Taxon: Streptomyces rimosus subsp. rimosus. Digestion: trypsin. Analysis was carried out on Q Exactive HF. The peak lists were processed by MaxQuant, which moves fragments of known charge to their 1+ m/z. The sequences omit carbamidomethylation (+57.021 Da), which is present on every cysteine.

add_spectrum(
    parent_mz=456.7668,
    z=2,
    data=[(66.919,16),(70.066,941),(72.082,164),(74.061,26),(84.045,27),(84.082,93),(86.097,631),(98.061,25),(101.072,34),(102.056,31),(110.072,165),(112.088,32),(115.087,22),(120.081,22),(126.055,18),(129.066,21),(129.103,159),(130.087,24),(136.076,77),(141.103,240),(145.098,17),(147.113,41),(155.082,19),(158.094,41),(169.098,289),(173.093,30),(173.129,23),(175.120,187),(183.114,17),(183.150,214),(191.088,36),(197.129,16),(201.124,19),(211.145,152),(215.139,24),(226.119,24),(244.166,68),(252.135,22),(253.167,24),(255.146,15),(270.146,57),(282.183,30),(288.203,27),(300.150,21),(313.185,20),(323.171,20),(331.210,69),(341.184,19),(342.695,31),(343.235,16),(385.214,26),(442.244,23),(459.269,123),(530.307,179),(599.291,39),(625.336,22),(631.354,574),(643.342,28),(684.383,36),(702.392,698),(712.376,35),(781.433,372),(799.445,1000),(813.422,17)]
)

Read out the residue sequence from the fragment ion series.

For precursor m/z 456.7668 and charge 2+: neutral mass 911.519 Da.

y series | from C-terminus | start H2O + H+ (19.018):
y1 175.120: +156.102 = R
y 331.210: +156.090 = a gap that could be R, or G + V
y 459.269: +128.059 = Q
y 530.307: +71.038 = A
y 631.354: +101.047 = T
y 702.392: +71.038 = A
y 799.445: +97.053 = P
Taking the last y ion from MH+ leaves 113.08 = L/I

Series: b; read from: N-terminus; start: a proton (1.007):
b2 211.145: +210.138 = a gap that could be L/I + P
b3 282.183: +71.038 = A

These steps get as far as LPATAQ<gap 156.090>R, leaving the gaps open. Mass does not tell L from I, so L stands for either.

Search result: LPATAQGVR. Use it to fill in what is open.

- GV: calculated 156.090, observed 156.090
The whole peptide comes to 911.519 Da, against 911.519 measured.

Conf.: 0.99
Ion assignments: y1 at 175.120, y3 at 331.210, y4 at 459.269, y5 at 530.307, y6 at 631.354, y7 at 702.392, y8 at 799.445, b2 at 211.145, b3 at 282.183, y1-NH3 at 158.094, y4-NH3 at 442.244, y7-H2O at 684.383, y7-H2O++ at 342.695, y8-H2O at 781.433, a2 at 183.150, internal PA-CO at 141.103, internal AT-CO at 145.098, internal AT-H2O at 155.082, internal PA at 169.098, internal AT at 173.093, internal PAT-H2O at 252.135, internal PAT at 270.146, internal PATA at 341.184, imm(P) at 70.066, imm(V) at 72.082, imm(T) at 74.061, imm(Q-NH3) at 84.045, imm(L/I) at 86.097, imm(Q) at 101.072, imm(R-NH3) at 112.088